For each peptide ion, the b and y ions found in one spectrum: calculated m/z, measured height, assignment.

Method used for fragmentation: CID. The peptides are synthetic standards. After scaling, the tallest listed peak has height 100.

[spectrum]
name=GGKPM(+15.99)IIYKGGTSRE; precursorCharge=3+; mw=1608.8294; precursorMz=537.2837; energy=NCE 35
mz  Abund  ion
196.100  1  y3++
243.145  1  b3
244.120  1  b5++
246.624  1  y4++
275.135  1  y5++
300.662  1  b6++
304.162  1  y2
340.198  1  b4
357.204  1  b7++
367.693  5  y7++
391.194  1  y3
438.736  1  b8++
449.225  4  y8++
487.233  1  b5
492.241  1  y4
502.784  1  b9++
505.767  1  y9++
531.294  1  b10++
549.263  4  y5
559.805  1  b11++
562.309  1  y10++
600.317  4  b6
606.284  39  y6
635.827  2  y11++
684.353  100  y12++
713.401  7  b7
731.895  1  b14++
734.379  5  y7
748.401  1  y13++
876.465  9  b8
897.442  4  y8
1004.560  1  b9
1010.527  1  y9
1123.611  1  y10
1270.646  1  y11

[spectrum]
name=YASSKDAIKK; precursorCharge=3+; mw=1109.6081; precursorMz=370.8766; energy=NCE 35
mz  Abund  ion
138.108  1  y2++
147.113  5  y1
194.650  1  y3++
230.168  10  y4++
235.108  21  b2
269.137  1  b5++
275.208  2  y2
287.682  4  y5++
322.140  1  b3
326.650  4  b6++
351.729  5  y6++
362.169  34  b7++
409.172  2  b4
418.711  2  b8++
438.761  100  y8++
459.329  3  y4
474.280  28  y9++
482.759  5  b9++
537.267  1  b5
574.356  2  y5
652.294  3  b6
723.331  1  b7
836.415  2  b8
876.515  1  y8

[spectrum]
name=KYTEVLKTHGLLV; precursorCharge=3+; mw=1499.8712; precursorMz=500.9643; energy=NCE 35
mz  Abund  ion
231.170  21  y2
261.632  1  b4++
269.671  1  y5++
292.166  2  b2
311.166  1  b5++
344.254  1  y3
367.708  5  b6++
384.242  3  y7++
393.213  1  b3
401.276  4  y4
431.755  3  b7++
440.784  4  y8++
482.279  2  b8++
490.319  7  y9++
522.256  11  b4
538.335  5  y5
550.809  17  b9++
554.840  1  y10++
579.319  16  b10++
605.364  15  y11++
621.324  26  b5
635.861  100  b11++
639.382  3  y6
686.895  37  y12++
692.403  86  b12++
734.408  11  b6
767.477  6  y7
862.503  3  b7
880.561  2  y8
963.551  1  b8
979.630  4  y9
1108.672  1  y10

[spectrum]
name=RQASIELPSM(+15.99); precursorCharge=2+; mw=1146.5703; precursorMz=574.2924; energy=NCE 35
mz  Abund  ion
166.053  2  y1
253.085  5  y2
285.167  1  b2
343.185  1  b6++
350.138  84  y3
356.204  1  b3
399.727  1  b7++
443.236  2  b4
448.253  2  b8++
463.222  15  y4
491.769  1  b9++
556.320  12  b5
592.265  3  y5
685.363  16  b6
705.349  1  y6
792.381  1  y7
798.447  100  b7
863.418  1  y8
895.500  1  b8
982.532  5  b9
991.477  1  y9

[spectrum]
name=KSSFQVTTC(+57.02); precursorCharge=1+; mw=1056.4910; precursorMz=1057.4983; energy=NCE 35
mz  Abund  ion
303.166  1  b3
381.144  3  y3
450.235  8  b4
480.212  3  y4
578.293  15  b5
608.271  6  y5
677.362  100  b6
755.339  5  y6
778.409  61  b7
842.371  3  y7
879.457  95  b8
929.403  7  y8

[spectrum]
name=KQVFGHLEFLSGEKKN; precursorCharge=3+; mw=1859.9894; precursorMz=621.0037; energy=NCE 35
mz  Abund  ion
195.129  1  y3++
252.152  1  b4++
257.161  4  b2
261.156  7  y2
288.161  1  y5++
331.677  3  y6++
349.193  11  b6++
356.229  6  b3
388.219  4  y7++
389.251  10  y3
405.735  7  b7++
461.753  21  y8++
470.256  31  b8++
503.298  6  b4
518.293  5  y4
526.275  6  y9++
543.790  38  b9++
560.319  7  b5
575.315  21  y5
582.817  26  y10++
600.332  65  b10++
643.848  12  b11++
651.346  5  y11++
662.347  36  y6
672.359  14  b12++
679.857  10  y12++
697.378  14  b6
736.880  37  b13++
753.391  41  y13++
775.431  16  y7
800.928  19  b14++
802.925  88  y14++
810.462  11  b7
864.975  46  b15++
866.954  100  y15++
922.499  14  y8
939.505  5  b8
1051.542  8  y9
1086.573  9  b9
1164.626  2  y10
1199.657  2  b10
1286.689  1  b11
1301.685  1  y11
1343.711  1  b12
1358.706  1  y12
1472.753  2  b13
1505.775  1  y13

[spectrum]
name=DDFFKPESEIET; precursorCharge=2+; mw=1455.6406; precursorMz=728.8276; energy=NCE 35
mz  Abund  ion
231.061  12  b2
249.108  7  y2
362.192  4  y3
378.130  15  b3
440.198  1  b7++
483.714  1  b8++
491.235  1  y4
525.198  28  b4
540.266  1  y9++
548.235  5  b9++
578.267  3  y5
604.777  32  b10++
613.801  8  y10++
653.293  19  b5
669.298  100  b11++
671.314  4  y11++
707.309  1  y6
750.346  1  b6
804.362  28  y7
879.388  9  b7
932.457  19  y8
966.420  5  b8
1079.526  8  y9
1095.463  37  b9
1208.547  71  b10
1226.594  1  y10
1337.590  5  b11
1341.621  1  y11

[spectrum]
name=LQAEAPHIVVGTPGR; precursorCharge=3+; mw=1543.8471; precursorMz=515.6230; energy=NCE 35
mz  Abund  ion
175.119  1  y1
215.624  1  y4++
232.140  1  y2
242.150  100  b2
244.135  1  y5++
313.187  20  b3
329.193  11  y3
343.203  1  y7++
399.745  3  y8++
430.735  28  b8++
442.230  8  b4
468.275  12  y9++
480.269  18  b9++
487.262  52  y5
513.267  1  b5
516.801  7  y10++
552.320  22  y11++
558.314  4  b11++
586.331  43  y6
608.838  18  b12++
610.320  1  b6
616.841  39  y12++
657.364  1  b13++
685.399  42  y7
685.875  42  b14++
716.389  20  y14++
747.378  8  b7
798.483  11  y8
860.462  1  b8
935.542  1  y9
959.531  2  b9
1032.595  2  y10
1058.599  1  b10
1103.632  1  y11
1115.621  1  b11
1216.668  1  b12
1232.675  1  y12

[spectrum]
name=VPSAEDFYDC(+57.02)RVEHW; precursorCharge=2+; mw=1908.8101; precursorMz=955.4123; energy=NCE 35
mz  Abund  ion
284.160  1  b3
342.156  11  y2
355.198  2  b4
471.199  4  y3
484.240  6  b5
501.217  3  y7++
570.267  4  y4
599.267  25  b6
656.282  7  y9++
670.782  2  b11++
713.796  7  y10++
720.317  1  b12++
726.368  8  y5
746.336  8  b7
778.317  4  y11++
784.838  9  b13++
813.836  17  y12++
853.367  98  b14++
857.352  50  y13++
886.399  100  y6
905.878  72  y14++
909.399  10  b8
1001.426  25  y7
1024.426  51  b9
1164.489  29  y8
1184.456  2  b10
1311.557  52  y9
1340.558  10  b11
1426.584  23  y10
1439.626  14  b12
1555.627  8  y11
1568.669  43  b13
1626.664  3  y12
1705.728  1  b14
1713.696  10  y13
1810.749  1  y14

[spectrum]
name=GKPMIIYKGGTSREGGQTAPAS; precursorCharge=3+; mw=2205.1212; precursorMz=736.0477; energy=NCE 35
mz  Abund  ion
264.154  1  b5++
274.140  14  y3
283.176  1  b3
345.177  1  y4
414.217  1  b4
446.225  1  y5
466.275  1  b8++
487.239  1  y10++
494.786  1  b9++
523.297  1  b10++
527.301  1  b5
530.755  1  y11++
574.283  1  y6
581.278  1  y12++
609.789  1  y13++
617.337  1  b12++
631.305  4  y7
638.300  1  y14++
640.385  2  b6
688.326  1  y8
695.387  3  b13++
759.909  1  b14++
783.879  2  y16++
788.419  2  b15++
803.448  1  b7
816.930  1  b16++
817.369  1  y9
840.421  4  y17++
880.959  5  b17++
896.963  4  y18++
931.483  5  b18++
931.543  5  b8
967.002  81  b19++
973.470  1  y10
988.565  1  b9
1011.010  100  y20++
1015.528  1  b20++
1045.586  1  b10
1051.047  6  b21++
1060.502  1  y11
1075.057  1  y21++
1146.634  1  b11
1161.549  1  y12
1218.571  1  y13
1233.666  1  b12
1275.592  1  y14
1389.767  1  b13
1403.687  1  y15
1518.810  1  b14
1566.751  1  y16
1575.831  1  b15

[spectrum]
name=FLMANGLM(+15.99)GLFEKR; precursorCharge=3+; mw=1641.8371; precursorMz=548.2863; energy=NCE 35
mz  Abund  ion
175.119  1  y1
261.160  11  b2
290.166  1  y4++
303.214  1  y2
375.219  1  y6++
392.200  1  b3
432.257  1  y3
463.237  2  b4
505.279  2  y8++
533.789  5  y9++
577.280  1  b5
579.325  1  y4
590.811  7  y10++
626.329  21  y11++
634.302  1  b6
691.850  100  y12++
692.409  100  y5
734.870  1  b13++
747.386  1  b7
748.392  5  y13++
749.430  2  y6
894.421  1  b8
896.466  1  y7
951.443  1  b9
1009.550  1  y8
1064.527  1  b10
1251.651  1  y11
1340.638  1  b12